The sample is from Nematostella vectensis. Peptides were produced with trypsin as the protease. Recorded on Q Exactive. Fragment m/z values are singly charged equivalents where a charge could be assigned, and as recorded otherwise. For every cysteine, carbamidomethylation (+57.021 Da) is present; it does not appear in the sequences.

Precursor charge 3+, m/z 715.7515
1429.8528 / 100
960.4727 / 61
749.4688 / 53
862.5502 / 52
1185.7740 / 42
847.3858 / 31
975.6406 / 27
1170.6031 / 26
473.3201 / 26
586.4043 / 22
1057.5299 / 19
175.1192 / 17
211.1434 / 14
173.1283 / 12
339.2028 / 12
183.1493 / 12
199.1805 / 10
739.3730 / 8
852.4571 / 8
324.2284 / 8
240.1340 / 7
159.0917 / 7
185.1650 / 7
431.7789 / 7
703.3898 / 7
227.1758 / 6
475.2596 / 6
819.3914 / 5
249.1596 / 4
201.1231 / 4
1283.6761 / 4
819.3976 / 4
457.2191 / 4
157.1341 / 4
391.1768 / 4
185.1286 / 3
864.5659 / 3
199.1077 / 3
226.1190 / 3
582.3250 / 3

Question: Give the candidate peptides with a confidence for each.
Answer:
1. TAFHWGFIPLIIYLGLKR 99%

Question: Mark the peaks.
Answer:
| m/z | ion |
|---|---|
| 159.0917 | imm(W) |
| 175.1192 | y1+ |
| 183.1493 | int. IP-CO |
| 199.1805 | int. LI-CO |
| 211.1434 | int. IP |
| 227.1758 | int. LI |
| 324.2284 | int. IPL |
| 391.1768 | int. WGF |
| 431.7789 | y7++ |
| 457.2191 | b4+ |
| 473.3201 | y4+ |
| 586.4043 | y5+ |
| 749.4688 | y6+ |
| 819.3914 | a7+ |
| 847.3858 | b7+ |
| 862.5502 | y7+ |
| 960.4727 | b8+ |
| 975.6406 | y8+ |
| 1057.5299 | b9+ |
| 1170.6031 | b10+ |
| 1185.7740 | y10+ |

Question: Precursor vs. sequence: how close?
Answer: The calculated value is m/z 715.7506, and the resulting error is +1.3 ppm.

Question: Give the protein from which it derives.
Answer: Mitochondrial import receptor subunit TOM7 homolog (NEMVEDRAFT_v1g240825, A7RUQ7), residues 21 to 38.

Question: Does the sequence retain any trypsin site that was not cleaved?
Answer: It contains 1, located after K17.

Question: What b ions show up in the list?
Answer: b4, b7, b8, b9 and b10.